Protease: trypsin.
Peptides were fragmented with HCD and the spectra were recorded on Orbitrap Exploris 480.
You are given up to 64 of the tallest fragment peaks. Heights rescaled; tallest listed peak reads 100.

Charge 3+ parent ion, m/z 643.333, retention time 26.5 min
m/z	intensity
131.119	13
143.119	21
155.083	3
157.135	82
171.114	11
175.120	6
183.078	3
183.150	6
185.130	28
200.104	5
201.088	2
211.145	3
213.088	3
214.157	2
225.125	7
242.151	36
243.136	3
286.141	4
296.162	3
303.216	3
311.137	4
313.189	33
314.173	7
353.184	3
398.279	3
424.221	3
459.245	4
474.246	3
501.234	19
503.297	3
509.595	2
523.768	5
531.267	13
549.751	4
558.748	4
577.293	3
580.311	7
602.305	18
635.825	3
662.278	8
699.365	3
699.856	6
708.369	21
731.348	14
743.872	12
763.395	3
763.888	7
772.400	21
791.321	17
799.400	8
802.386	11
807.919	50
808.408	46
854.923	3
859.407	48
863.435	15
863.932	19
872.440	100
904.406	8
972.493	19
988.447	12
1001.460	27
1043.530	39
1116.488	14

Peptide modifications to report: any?
None to report.

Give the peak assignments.
157.135 a2+, 183.078 EA-H2O internal, 185.130 b2+, 200.104 AQ internal, 201.088 EA internal, 214.157 QL-CO internal, 225.125 IE-H2O internal, 242.151 QL internal, 243.136 IE internal, 296.162 b3-H2O+, 303.216 y2+, 314.173 b3+, 459.245 y7++, 503.297 y4+, 523.768 y8++, 580.311 y9++, 635.825 y10-NH3++, 699.365 y11-H2O++, 699.856 y11-NH3++, 708.369 y11++, 763.395 y12-H2O++, 763.888 y12-NH3++, 772.400 y12++, 799.400 y13-NH3++, 807.919 y13++, 863.435 y14-H2O++, 863.932 y14-NH3++, 872.440 y14++

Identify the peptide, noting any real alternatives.
AIEAQQQLEREEAERK (near certain)

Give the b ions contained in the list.
b2 and b3.

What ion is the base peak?
What appears at m/z 872.440 is y14++, namely the last 14 residues (EAQQQLEREEAERK), charge 2+.

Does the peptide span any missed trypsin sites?
Yes, 2: after R10 and R15.